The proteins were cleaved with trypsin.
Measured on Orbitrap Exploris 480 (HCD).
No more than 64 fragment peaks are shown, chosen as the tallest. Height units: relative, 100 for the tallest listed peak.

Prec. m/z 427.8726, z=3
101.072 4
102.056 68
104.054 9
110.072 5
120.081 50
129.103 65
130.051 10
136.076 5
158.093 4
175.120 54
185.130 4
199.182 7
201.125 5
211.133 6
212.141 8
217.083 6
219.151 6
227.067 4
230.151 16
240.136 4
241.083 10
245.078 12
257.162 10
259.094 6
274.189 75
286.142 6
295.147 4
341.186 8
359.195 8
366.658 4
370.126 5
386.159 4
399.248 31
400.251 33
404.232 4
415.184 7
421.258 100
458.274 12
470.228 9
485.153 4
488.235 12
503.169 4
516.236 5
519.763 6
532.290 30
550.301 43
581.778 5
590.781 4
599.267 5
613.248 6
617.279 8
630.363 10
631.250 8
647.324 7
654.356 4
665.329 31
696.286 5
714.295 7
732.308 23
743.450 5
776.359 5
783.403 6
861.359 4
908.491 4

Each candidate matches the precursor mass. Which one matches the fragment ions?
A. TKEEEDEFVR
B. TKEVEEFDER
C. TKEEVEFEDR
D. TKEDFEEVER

Option A. b and y ions that find a matching peak: 14 for A, 4 for B, 5 for C and 4 for D.

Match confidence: confident, 99%
Assignments:
102.056: immonium E
120.081: immonium F
158.093: y1-NH3
175.120: y1
211.133: y3++
212.141: b2-H2O
217.083: internal ED-CO
227.067: internal ED-H2O
230.151: b2
241.083: internal EE-H2O
245.078: internal ED
257.162: y2-NH3
259.094: internal EE
274.189: y2
341.186: b3-H2O
359.195: b3
366.658: b6++
404.232: y3-NH3
421.258: y3
470.228: b4-H2O
488.235: b4
516.236: internal KEEE
532.290: y4-H2O
550.301: y4
581.778: y9-H2O++
590.781: y9++
599.267: b5-H2O
617.279: b5
647.324: y5-H2O
665.329: y5
714.295: b6-H2O
732.308: b6
776.359: y6-H2O
861.359: b7